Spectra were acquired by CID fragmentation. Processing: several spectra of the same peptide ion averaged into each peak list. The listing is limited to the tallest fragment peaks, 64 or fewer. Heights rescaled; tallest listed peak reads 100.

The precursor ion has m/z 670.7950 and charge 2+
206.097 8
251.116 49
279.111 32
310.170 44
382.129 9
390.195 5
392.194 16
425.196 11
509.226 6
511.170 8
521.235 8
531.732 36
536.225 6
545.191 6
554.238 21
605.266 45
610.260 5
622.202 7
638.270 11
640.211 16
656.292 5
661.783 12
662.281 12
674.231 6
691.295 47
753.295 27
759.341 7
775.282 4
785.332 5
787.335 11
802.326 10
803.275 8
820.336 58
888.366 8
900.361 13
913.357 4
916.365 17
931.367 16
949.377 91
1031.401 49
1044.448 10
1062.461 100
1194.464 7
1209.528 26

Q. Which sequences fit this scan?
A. MFLEEHEDYK
Probability: 99%

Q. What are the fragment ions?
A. 310.170: y2; 425.196: y3; 554.238: y4; 691.295: y5; 820.336: y6; 949.377: y7; 1062.461: y8; 531.732: y8++; 1209.528: y9; 605.266: y9++; 279.111: b2; 392.194: b3; 521.235: b4; 787.335: b6; 916.365: b7; 1031.401: b8; 1194.464: b9; 536.225: y4-H2O; 802.326: y6-H2O; 931.367: y7-H2O; 1044.448: y8-H2O; 251.116: a2; 759.341: a6; 661.783: p-H2O++; 662.281: p-NH3++; 382.129: internal HED; 390.195: internal FLE; 509.226: internal LEEH; 511.170: internal EHED; 545.191: internal HEDY

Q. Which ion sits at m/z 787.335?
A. That peak, m/z 787.335, is b6: the first 6 residues (MFLEEH), charge 1+.

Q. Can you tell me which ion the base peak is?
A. The ion y8 gives the peak at m/z 1062.461; it corresponds to the last 8 residues (LEEHEDYK), charge 1+.